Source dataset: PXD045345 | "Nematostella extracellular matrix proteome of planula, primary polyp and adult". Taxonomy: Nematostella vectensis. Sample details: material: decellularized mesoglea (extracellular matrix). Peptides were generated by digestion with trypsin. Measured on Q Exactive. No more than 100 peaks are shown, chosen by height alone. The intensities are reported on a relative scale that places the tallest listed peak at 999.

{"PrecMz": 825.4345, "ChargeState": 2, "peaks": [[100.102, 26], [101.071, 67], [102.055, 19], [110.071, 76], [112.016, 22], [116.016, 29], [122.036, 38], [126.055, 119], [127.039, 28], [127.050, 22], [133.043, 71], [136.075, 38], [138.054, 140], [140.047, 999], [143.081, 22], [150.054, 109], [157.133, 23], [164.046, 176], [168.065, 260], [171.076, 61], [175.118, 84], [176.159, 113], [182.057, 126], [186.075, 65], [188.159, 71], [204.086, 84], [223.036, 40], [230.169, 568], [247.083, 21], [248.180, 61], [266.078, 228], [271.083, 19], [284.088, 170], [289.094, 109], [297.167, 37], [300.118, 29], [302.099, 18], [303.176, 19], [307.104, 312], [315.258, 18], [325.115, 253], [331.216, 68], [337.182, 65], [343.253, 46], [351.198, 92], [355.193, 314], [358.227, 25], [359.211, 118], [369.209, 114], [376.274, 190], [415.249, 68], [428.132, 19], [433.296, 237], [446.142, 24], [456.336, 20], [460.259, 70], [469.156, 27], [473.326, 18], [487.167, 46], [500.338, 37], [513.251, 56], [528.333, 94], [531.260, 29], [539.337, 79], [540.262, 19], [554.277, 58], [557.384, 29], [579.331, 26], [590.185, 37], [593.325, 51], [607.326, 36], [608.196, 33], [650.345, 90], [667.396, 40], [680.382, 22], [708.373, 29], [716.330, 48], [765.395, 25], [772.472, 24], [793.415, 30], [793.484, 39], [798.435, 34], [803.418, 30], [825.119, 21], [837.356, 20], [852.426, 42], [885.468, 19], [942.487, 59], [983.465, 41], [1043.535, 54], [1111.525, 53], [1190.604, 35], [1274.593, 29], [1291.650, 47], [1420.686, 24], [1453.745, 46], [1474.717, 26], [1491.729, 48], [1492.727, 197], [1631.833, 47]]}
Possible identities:
#1 [TMT6plex]-ETFTGSMQYK[TMT6plex] 0.90
PTMs: a TMT 6/10/11-plex tag on the N-terminus and a TMT 6/10/11-plex tag on K10
Calculated monoisotopic mass: 1648.8536 Da
Precursor error: +0.5 ppm
Explained intensity: 22%
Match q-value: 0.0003
Protein: Peptidase M12B domain-containing protein (NEMVEDRAFT_v1g212947, A7SIU9)
Precursor neutral mass: 1648.854 Da
Residues whose order the peaks leave open: none
Assignments: imm(Q) 101.07, imm(E) 102.06, imm(Y) 136.08, whole tag 230.17, a1 331.22, b1 359.21, y1 376.27, b2 460.26, y2 539.34, a3 579.33, b3 607.33, y3 667.40, a4 680.38, b4 708.37, b5 765.40, y4 798.44, b6 852.43, y5 885.47, y6 942.49, b7 983.47, y7 1043.54, b8 1111.53, y8 1190.60, b9 1274.59, y9 1291.65